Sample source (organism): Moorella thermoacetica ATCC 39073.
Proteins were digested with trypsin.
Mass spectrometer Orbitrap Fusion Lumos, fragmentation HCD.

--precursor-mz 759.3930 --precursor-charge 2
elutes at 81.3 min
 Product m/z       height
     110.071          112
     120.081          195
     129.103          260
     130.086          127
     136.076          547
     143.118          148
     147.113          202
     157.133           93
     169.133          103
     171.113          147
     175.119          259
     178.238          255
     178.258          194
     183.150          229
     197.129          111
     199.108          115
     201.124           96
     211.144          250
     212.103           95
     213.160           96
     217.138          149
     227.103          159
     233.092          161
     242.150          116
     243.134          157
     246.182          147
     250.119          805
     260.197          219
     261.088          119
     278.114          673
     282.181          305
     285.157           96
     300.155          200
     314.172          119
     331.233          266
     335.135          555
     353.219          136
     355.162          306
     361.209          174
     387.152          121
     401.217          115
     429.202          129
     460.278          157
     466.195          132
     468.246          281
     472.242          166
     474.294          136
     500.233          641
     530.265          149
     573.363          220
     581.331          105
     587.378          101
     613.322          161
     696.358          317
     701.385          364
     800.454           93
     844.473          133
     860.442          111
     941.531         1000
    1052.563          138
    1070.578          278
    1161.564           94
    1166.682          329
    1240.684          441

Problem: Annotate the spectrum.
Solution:
- 129.103: y1-H2O
- 130.086: y1-NH3
- 136.076: immonium Y
- 147.113: y1
- 246.182: y2
- 250.119: a2
- 261.088: b2-NH3
- 278.114: b2
- 300.155: internal GLE
- 335.135: b3
- 355.162: internal PEQ
- 361.209: y3
- 468.246: internal PEQL
- 474.294: y4
- 581.331: internal PEQLI
- 587.378: y5
- 696.358: internal PEQLID
- 844.473: y7
- 941.531: y8
- 1052.563: y9-H2O
- 1070.578: y9
- 1240.684: y11

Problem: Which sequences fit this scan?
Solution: NYGLEPEQLIDVK
Assignment confidence: good